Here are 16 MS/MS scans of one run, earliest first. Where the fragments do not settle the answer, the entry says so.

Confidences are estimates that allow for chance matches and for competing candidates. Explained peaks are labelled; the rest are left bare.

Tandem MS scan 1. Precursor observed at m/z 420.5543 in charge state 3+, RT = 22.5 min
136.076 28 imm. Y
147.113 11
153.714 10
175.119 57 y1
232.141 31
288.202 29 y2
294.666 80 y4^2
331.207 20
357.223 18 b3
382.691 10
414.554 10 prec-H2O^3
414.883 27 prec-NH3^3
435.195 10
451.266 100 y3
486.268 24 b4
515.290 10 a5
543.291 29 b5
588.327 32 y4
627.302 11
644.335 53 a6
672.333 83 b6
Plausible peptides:
* RVTEGEHYLR - 0.99
Precursor mass error: -0.6 ppm
Explained intensity: 85%
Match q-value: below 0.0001
Protein match: 2-keto-D-gluconate reductase (Glyoxalate reductase) (2-ketoaldonate reductase) (tiaE, Q1LKK3)
Location: 121-130
Taxon: Cupriavidus metallidurans

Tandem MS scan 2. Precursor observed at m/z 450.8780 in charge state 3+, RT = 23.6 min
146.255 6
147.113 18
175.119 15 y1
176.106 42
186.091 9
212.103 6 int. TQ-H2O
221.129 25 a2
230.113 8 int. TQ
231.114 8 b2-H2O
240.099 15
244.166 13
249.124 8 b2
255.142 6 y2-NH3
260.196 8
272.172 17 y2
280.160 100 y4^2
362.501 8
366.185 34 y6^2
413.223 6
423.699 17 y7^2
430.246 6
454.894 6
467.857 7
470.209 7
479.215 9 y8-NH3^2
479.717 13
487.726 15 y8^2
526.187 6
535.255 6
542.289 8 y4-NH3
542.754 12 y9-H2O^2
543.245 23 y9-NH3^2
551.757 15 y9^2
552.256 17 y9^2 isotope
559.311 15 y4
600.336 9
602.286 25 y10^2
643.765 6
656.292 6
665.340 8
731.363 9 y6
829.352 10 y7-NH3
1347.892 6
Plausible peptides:
* FTQQDGDMRPR - 0.99
Precursor mass error: -1.8 ppm
Explained intensity: 65%
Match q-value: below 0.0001
Protein match: Cell division protein ZapD (zapD, Q1LIP2)
Location: 227-237
Taxon: Cupriavidus metallidurans

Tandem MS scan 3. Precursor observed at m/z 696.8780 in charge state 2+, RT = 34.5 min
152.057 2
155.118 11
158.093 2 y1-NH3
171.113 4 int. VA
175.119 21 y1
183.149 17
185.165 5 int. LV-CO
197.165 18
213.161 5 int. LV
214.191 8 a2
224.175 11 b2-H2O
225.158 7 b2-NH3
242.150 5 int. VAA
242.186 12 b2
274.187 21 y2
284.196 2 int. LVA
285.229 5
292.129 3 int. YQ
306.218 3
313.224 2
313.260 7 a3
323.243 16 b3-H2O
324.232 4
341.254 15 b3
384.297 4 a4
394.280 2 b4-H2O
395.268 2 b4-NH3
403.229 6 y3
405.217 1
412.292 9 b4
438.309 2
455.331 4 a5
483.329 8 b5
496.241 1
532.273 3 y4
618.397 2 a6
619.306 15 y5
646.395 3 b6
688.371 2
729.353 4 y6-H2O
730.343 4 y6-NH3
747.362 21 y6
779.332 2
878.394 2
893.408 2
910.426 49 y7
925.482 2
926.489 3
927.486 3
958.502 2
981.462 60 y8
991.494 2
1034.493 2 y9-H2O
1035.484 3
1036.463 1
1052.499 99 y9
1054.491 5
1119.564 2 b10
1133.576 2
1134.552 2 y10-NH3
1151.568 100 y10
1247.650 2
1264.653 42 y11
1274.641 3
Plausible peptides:
* KLVAAYQSEEVR - 0.99
Precursor mass error: +0.4 ppm
Explained intensity: 85%
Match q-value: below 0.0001
Protein match: Lipoprotein (metQ, Q1LDX5)
Location: 244-255
Taxon: Cupriavidus metallidurans

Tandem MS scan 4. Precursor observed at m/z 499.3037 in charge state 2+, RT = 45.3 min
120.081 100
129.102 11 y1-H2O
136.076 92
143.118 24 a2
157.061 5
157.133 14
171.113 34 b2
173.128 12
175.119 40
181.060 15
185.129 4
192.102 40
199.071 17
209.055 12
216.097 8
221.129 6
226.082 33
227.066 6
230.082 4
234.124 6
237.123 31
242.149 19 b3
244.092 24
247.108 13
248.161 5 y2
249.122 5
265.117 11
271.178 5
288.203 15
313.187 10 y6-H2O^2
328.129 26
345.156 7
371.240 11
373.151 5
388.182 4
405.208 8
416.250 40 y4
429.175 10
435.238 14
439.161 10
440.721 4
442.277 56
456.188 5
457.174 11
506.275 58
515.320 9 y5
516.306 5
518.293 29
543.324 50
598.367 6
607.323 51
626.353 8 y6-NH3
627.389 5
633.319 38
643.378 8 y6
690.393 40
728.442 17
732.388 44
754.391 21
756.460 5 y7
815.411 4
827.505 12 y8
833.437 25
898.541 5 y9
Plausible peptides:
* VAAIQVPATK - 0.90
Precursor mass error: -3.9 ppm
Explained intensity: 15%
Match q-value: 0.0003
Probably co-isolated: YTVDLTER, 2+, precursor 498.75. Ions: y1 175.12, b2 265.12, y3 405.21, y4 518.29, y5 633.32, y6 732.39, y7 833.44

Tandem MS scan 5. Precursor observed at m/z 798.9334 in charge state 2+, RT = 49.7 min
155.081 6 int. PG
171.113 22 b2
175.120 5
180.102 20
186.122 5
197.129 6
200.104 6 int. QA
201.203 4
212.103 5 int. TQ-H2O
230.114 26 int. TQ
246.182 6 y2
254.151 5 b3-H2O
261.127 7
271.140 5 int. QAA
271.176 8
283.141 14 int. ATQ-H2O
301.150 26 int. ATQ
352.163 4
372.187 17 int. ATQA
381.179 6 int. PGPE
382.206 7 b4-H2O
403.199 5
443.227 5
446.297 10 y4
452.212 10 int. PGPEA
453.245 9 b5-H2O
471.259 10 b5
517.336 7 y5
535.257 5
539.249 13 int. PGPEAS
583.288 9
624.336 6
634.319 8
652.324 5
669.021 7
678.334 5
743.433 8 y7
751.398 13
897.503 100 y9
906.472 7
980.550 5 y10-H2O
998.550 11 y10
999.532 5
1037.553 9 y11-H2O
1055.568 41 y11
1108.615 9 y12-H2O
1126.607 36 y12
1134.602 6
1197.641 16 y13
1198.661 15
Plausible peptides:
* VATQAAGTPGPEASIVK - 0.99
Precursor mass error: +0.2 ppm
Explained intensity: 74%
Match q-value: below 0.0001
Protein match: Acyl-CoA dehydrogenase-like protein (Rmet_3803, Q1LGQ3)
Location: 303-319
Taxon: Cupriavidus metallidurans

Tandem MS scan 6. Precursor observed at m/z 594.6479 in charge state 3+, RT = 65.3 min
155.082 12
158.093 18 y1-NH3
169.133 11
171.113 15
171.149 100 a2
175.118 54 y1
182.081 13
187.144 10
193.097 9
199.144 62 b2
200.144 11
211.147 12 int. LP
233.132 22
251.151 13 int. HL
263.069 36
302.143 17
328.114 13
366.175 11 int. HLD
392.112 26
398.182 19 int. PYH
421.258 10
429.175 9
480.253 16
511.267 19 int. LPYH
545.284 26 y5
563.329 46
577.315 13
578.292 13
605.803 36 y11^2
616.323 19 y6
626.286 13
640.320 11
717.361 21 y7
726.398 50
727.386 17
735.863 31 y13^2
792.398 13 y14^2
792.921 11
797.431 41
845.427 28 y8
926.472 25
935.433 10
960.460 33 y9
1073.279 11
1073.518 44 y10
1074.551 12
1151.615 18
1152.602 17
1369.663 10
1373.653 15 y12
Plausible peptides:
* VVLPYHLDQTAGNAQR - 0.99
Precursor mass error: -0.1 ppm
Explained intensity: 51%
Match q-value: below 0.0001
Protein match: phospholipase C (plcN, Q1LFL7)
Location: 101-116
Taxon: Cupriavidus metallidurans
Probably co-isolated: M(ox)DEAYAAVFR, 2+, precursor 594.77. Ions: b2 263.07, b3 392.11, y3 421.26, y5 563.33, y6 726.40, y7 797.43, y8 926.47

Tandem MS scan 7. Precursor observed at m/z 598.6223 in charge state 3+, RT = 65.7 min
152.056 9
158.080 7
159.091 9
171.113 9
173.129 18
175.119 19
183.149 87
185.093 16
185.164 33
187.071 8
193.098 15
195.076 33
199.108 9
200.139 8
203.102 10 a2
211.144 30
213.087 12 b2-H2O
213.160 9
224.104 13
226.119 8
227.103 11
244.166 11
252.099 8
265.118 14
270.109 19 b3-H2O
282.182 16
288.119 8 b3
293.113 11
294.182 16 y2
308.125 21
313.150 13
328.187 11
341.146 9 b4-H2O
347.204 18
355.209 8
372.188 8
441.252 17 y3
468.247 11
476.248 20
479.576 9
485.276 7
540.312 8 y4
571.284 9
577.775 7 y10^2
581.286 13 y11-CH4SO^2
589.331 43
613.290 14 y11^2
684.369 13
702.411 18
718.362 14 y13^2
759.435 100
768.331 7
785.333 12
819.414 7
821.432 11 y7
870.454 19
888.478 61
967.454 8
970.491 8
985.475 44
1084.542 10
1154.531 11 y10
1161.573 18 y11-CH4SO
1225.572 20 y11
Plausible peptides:
* ETGAPIAGEM(ox)SGHVFFK - 0.99
Precursor mass error: -0.2 ppm
Explained intensity: 19%
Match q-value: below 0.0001
Protein match: Phosphomannomutase (cpsG, Q1LJT7)
Location: 315-331
Taxon: Cupriavidus metallidurans
Probably co-isolated: SGYEGLLETAR, 2+, precursor 598.30. Ions: y1 175.12, b3 308.13, y3 347.20, y4 476.25, y5 589.33, y7 759.44, y8 888.48

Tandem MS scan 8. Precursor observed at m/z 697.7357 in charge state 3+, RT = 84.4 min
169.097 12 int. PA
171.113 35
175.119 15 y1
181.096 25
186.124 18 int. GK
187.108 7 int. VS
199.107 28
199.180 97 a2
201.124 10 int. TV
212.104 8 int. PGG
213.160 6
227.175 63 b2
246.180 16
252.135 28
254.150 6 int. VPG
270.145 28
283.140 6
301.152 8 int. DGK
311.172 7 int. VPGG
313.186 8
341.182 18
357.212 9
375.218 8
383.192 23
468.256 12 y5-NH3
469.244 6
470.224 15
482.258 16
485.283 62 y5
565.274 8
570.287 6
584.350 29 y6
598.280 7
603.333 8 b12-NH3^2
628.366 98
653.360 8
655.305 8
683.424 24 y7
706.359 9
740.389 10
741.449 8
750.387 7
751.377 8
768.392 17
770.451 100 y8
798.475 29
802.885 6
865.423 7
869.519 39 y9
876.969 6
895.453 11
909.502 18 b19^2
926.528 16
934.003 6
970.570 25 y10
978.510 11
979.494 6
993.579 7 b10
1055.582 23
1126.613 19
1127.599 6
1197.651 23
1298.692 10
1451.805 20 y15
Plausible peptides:
* LLLDGKPAANQTVSVVPGGVR - 0.99
Precursor mass error: +0.2 ppm
Explained intensity: 48%
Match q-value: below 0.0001
Protein match: DUF4198 domain-containing protein (Rmet_5638, Q1LBH9)
Location: 197-217
Taxon: Cupriavidus metallidurans

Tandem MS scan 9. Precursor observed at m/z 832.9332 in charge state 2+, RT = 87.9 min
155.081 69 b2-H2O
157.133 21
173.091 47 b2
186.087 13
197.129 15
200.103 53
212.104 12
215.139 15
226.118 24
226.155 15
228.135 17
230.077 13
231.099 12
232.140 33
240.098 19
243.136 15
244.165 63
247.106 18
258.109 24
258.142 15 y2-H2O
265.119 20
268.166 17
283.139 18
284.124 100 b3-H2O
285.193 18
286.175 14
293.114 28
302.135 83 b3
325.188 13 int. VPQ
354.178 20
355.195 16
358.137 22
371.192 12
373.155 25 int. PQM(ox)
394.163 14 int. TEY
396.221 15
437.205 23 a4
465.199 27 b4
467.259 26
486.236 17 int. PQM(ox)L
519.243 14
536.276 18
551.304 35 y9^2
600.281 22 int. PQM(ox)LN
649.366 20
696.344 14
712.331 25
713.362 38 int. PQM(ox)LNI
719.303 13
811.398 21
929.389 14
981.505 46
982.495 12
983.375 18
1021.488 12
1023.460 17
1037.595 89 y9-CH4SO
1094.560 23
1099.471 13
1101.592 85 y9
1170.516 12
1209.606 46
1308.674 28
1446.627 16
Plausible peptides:
* ATEYVPQM(ox)LNIIEK - 0.90
Precursor mass error: +1.6 ppm
Explained intensity: 42%
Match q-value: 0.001
Protein match: Cysteine--tRNA ligase (cysS, Q1LPF5)
Location: 145-158
Taxon: Cupriavidus metallidurans

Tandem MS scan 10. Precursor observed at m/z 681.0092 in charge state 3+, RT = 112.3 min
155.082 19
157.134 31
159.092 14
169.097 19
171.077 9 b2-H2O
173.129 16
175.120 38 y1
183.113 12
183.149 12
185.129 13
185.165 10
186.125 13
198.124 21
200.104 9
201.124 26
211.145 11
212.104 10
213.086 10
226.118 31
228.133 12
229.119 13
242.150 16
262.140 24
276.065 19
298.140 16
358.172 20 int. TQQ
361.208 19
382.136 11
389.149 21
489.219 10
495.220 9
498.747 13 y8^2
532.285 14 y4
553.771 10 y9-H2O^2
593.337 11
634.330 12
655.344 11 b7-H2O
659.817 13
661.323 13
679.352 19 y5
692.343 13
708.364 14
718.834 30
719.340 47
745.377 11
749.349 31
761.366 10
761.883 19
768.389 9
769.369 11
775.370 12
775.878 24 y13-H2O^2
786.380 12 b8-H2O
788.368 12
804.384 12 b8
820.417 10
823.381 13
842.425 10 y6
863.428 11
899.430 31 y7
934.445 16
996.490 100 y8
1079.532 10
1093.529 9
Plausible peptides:
* TSGNISLMIQPGYFTQQR - 0.90
Precursor mass error: -2.0 ppm
Explained intensity: 29%
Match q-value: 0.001
Protein match: Replicase protein (repA, Q1LB00)
Location: 88-105
Taxon: Cupriavidus metallidurans

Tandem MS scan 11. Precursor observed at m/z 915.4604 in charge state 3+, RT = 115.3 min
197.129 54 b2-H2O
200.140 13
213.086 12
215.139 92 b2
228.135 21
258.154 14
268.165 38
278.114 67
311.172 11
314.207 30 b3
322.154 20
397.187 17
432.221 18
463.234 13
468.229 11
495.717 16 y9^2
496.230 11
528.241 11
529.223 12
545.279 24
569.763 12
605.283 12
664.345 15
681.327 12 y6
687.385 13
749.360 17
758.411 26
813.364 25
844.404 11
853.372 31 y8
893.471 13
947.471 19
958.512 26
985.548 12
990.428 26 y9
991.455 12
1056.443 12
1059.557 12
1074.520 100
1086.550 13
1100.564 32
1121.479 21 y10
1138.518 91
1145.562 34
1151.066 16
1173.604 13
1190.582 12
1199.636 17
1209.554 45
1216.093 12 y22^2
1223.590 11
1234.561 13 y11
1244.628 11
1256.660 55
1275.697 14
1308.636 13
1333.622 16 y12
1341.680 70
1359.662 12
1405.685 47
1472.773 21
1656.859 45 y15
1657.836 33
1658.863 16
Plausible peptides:
* TLVMEDEAAKPLIVLMHGDC(cam)SVSTK - 0.90
Precursor mass error: -0.0 ppm
Explained intensity: 23%
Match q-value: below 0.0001
Protein match: Cys-tRNA(Pro)/Cys-tRNA(Cys) deacylase (Rmet_0518, Q1LR22)
Location: 53-77
Taxon: Cupriavidus metallidurans

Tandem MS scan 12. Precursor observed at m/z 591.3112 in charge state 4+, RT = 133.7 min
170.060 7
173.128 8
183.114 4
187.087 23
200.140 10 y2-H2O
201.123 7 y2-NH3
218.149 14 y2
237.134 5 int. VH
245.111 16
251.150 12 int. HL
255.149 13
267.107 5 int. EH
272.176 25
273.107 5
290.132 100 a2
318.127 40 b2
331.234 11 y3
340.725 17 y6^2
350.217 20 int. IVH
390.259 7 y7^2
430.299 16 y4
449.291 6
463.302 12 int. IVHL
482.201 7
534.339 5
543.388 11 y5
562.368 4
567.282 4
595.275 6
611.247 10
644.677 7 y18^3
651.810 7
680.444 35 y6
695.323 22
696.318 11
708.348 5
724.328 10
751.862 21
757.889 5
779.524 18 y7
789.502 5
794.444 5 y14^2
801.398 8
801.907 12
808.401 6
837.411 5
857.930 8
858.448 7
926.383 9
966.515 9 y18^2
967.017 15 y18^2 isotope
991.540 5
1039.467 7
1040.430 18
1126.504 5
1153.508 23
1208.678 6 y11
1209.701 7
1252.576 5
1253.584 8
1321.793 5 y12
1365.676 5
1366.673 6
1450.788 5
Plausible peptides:
* MWISAGEHELSDNIVHLVLAK - 0.99
Precursor mass error: +0.3 ppm
Explained intensity: 51%
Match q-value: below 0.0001
Protein match: Acyl-CoA dehydrogenase (Rmet_1852, Q1LM95)
Location: 198-218
Taxon: Cupriavidus metallidurans

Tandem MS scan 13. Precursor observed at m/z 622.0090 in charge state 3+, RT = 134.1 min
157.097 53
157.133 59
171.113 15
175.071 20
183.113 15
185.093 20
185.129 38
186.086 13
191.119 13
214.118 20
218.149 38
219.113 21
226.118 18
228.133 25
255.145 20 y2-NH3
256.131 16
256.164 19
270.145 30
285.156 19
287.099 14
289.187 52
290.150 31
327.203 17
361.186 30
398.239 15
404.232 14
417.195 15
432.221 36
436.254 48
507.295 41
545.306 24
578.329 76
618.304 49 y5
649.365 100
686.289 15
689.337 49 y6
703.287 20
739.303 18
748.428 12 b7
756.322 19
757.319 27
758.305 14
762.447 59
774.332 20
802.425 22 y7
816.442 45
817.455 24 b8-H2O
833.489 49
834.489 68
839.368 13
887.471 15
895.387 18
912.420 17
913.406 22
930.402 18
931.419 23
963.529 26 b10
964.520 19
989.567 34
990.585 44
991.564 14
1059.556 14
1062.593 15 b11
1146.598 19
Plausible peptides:
* VDVAHLISAGVLASVC(cam)PR - 0.90
Precursor mass error: +0.8 ppm
Explained intensity: 12%
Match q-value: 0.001
Protein match: Transposase ISRme8 (tnpA, Q1LFQ5)
Location: 15-32
Taxon: Cupriavidus metallidurans

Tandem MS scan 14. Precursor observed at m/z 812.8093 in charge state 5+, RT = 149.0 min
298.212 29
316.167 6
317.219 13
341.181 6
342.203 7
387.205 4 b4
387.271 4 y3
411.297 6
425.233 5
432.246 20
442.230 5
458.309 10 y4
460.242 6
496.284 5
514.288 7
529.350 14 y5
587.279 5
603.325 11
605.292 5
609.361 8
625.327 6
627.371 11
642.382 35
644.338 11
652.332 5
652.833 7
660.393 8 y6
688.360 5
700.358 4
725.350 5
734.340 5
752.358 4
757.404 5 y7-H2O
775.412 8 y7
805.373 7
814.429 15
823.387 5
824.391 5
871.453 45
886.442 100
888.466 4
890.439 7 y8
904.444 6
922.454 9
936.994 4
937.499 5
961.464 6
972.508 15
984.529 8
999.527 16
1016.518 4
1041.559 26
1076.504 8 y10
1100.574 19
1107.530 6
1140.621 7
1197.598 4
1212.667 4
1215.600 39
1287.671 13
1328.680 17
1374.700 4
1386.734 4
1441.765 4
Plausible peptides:
* AAMLAAMAEHKPAIIYLAYPNNPTGNLFDADDMAAIVR - 0.60
Probably co-isolated: ALLLDTLPADWLER, 2+, precursor 813.45. Ions: b3 298.21, b4 411.30, y4 603.33, b6 627.37, y7 886.44, y8 999.53, y9 1100.57, y10 1215.60, y11 1328.68, y12 1441.77

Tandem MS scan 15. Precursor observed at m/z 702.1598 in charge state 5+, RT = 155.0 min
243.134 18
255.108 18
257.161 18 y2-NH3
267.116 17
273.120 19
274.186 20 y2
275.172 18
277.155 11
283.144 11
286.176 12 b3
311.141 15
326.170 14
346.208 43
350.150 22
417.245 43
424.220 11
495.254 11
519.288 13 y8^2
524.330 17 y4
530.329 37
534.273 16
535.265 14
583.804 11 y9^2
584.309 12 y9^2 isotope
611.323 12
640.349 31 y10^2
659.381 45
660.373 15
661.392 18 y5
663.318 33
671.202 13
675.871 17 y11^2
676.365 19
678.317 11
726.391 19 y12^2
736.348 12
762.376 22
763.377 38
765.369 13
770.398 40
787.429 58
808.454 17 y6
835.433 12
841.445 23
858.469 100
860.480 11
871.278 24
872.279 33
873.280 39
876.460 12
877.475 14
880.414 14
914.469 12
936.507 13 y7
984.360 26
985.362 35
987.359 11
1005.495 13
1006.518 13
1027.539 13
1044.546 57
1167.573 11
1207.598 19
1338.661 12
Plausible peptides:
* TAILNNLEYDHADIFPDLTAIETQFHHLVR - 0.90
Precursor mass error: -0.1 ppm
Explained intensity: 16%
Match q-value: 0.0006
Protein match: UDP-N-acetylmuramate--L-alanyl-gamma-D-glutamyl-meso-2,6-diaminoheptandioate ligase (mpl, Q1LIU4)
Location: 198-227
Taxon: Cupriavidus metallidurans
Probably co-isolated: GSQFYLAMYWAQELAAQK, 3+, precursor 702.34. Ions: b3 273.12, y2 275.17, y3 346.21, y4 417.25, y5 530.33, y7 787.43, y8 858.47, y9 1044.55

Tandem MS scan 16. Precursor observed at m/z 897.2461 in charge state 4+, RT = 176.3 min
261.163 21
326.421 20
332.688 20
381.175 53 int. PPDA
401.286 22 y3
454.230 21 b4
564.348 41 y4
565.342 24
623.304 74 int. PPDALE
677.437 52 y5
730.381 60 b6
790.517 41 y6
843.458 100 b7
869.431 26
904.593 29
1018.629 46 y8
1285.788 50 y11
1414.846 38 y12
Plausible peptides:
* LPQDLYIPPDALEVFLEAFEGPLDLLLYLIR - 0.90
Precursor mass error: +3.6 ppm
Explained intensity: 81%
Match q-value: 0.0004
Protein match: Segregation and condensation protein A (scpA, Q1LJN0)
Location: 53-83
Taxon: Cupriavidus metallidurans

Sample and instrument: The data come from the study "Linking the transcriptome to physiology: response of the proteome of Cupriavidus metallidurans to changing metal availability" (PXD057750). The origin of the sample is Cupriavidus metallidurans CH34. Experimental condition: medium: Tris-buffered mineral salt medium with sodium gluconate. Protein digestion was performed with trypsin. The mass spectrometer used was Orbitrap Exploris 480, with HCD as the fragmentation method.